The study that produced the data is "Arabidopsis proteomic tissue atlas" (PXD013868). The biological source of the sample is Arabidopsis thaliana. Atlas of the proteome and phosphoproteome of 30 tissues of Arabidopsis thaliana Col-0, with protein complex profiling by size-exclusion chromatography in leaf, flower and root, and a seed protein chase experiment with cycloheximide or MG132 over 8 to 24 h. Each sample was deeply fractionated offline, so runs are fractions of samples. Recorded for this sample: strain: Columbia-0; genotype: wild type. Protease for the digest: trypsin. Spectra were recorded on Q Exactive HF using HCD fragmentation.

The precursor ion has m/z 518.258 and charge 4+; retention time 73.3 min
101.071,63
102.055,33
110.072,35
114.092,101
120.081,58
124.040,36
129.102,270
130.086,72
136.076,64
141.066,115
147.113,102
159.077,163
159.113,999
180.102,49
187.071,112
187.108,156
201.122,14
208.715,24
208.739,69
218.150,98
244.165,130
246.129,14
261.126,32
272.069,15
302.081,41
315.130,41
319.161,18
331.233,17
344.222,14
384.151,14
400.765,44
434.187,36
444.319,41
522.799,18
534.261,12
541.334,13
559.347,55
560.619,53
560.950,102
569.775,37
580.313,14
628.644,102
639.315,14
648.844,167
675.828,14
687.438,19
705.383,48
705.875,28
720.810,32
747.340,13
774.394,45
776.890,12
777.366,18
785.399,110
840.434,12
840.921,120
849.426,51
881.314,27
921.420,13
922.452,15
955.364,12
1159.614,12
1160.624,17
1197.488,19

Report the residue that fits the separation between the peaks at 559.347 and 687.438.
The gap is 128.091, which matches lysine (K), residue mass 128.095.

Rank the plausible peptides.
SVGEQC[Carbamidomethyl]IHDDELKDLLAK (prob. 99%)

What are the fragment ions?
a2	159.113
y1-H2O	129.102
y11(2+)	648.844
internal-GE-CO	159.077
b2	187.108
y14-NH3(2+)	840.921
internal-GE	187.071
y13(2+)	785.399
y1	147.113
y16(3+)	628.644
y2	218.150
y1-NH3	130.086
Q immonium	101.071
y5	559.347
y14(2+)	849.426
y12(2+)	705.383
y7(2+)	400.765
internal-GEQ	315.130
y4	444.319
H immonium	110.072
E immonium	102.055
y6	687.438
y9(2+)	522.799
y3	331.233
y10 13C	1160.624
y2-NH3	201.122
y10(2+)	580.313
y6(2+)	344.222
b13-H2O(2+)	747.340
y5-H2O	541.334
y10	1159.614
y13-NH3(2+)	776.890
y14-H2O(2+)	840.434

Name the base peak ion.
The signal at m/z 159.113 is annotated a2: the first 2 residues (SV), charge 1+, minus CO.

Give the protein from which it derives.
Tyrosine--tRNA ligase 2, cytoplasmic (At1g28350, F4HWL4), residues 34 to 51; the same sequence is also encoded elsewhere (other genes: 2).